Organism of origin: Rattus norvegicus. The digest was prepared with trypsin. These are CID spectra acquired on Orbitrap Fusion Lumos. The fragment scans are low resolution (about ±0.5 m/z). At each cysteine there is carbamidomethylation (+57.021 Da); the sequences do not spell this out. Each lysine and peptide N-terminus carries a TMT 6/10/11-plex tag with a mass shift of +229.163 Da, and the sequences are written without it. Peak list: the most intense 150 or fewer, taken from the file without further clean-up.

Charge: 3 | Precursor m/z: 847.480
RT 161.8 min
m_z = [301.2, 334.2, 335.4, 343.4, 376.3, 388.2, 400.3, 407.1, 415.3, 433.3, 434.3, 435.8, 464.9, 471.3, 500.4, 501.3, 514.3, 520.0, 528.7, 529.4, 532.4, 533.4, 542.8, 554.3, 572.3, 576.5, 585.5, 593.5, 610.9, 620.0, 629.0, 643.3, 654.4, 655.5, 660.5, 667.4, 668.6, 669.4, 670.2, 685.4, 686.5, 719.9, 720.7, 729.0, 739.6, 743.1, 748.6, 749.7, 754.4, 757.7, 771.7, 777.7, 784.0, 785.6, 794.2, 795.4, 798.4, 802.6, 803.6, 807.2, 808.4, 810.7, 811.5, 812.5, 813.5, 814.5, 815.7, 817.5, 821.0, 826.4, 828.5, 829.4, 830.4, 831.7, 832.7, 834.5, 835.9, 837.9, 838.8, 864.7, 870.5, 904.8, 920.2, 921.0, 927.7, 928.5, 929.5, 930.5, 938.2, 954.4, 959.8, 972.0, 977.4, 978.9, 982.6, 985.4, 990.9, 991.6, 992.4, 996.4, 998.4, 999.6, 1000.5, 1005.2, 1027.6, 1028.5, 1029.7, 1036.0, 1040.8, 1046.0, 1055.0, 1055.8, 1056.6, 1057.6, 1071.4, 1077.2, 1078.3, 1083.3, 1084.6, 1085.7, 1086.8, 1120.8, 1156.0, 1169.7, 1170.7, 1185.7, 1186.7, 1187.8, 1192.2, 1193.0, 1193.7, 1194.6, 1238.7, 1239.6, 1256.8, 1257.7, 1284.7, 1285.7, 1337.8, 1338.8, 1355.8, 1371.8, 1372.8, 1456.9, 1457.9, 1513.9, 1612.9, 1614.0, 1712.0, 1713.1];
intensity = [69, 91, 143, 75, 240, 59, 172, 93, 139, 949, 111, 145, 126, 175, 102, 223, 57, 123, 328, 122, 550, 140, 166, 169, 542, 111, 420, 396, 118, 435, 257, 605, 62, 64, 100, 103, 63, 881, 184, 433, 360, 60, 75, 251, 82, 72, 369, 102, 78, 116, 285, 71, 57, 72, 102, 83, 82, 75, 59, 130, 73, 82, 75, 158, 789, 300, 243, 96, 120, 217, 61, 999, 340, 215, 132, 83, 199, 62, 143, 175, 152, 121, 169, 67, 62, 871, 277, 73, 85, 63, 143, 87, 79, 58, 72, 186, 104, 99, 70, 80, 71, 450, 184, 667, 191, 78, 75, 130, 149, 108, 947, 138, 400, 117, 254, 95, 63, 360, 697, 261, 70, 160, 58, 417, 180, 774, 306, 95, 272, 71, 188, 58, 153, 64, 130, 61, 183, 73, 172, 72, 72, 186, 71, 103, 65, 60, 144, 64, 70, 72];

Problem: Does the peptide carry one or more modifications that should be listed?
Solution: The answer is no.

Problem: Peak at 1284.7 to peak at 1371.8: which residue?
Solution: Gap 87.1: serine (S), residue mass 87.0.

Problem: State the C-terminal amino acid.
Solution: K, lysine.

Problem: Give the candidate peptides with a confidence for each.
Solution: AVATLQGEGLSVTGVVCHVGK
Est. probability: 99%
Competing matches: -

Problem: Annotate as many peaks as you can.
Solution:
301.2,b1
335.4,y4^2
376.3,y1
400.3,b2
415.3,y2-H2O or y5^2
433.3,y2
434.3,y2 13C
464.9,y6^2
471.3,b3
532.4,y3
533.4,y3 13C
542.8,y8^2
554.3,b4-H2O
572.3,b4
576.5,b10-H2O^2
585.5,b10^2
593.5,y9^2
629.0,b11^2
643.3,y10^2
667.4,b5-H2O
669.4,y4
670.2,y4 13C
685.4,b5
719.9,b13-H2O^2
729.0,b13^2
743.1,y12^2
748.6,b14-H2O^2
757.7,b14^2
771.7,y13^2
807.2,b15^2
812.5,y5-NH3
813.5,b6
814.5,b6 13C
829.4,y5
830.4,y5 13C
835.9,y14^2
864.7,y15^2
870.5,b7
928.5,y6
929.5,y6 13C
982.6,b8-NH3
999.6,b8
1000.5,b8 13C
1005.2,b18^2
1027.6,y7
1028.5,y7 13C
1036.0,y18^2
1055.0,b19^2
1056.6,b9
1057.6,b9 13C
1071.4,y19^2
1083.3,b20^2
1084.6,y8
1085.7,y8 13C
1120.8,y20^2
1169.7,b10
1170.7,b10 13C
1185.7,y9
1186.7,y9 13C
1238.7,b11-H2O
1256.8,b11
1257.7,b11 13C
1284.7,y10
1285.7,y10 13C
1337.8,b12-H2O
1355.8,b12
1371.8,y11
1372.8,y11 13C
1456.9,b13
1457.9,b13 13C
1513.9,b14
1612.9,b15
1614.0,b15 13C
1712.0,b16
1713.1,b16 13C

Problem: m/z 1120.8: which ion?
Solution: What appears at m/z 1120.8 is y20^2, namely the last 20 residues (VATLQGEGLSVTGVVCHVGK), charge 2+.

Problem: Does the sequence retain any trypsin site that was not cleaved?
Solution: Zero.

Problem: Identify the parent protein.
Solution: Dehydrogenase/reductase SDR family member 4 (Dhrs4, Q8VID1), residues 73 to 93.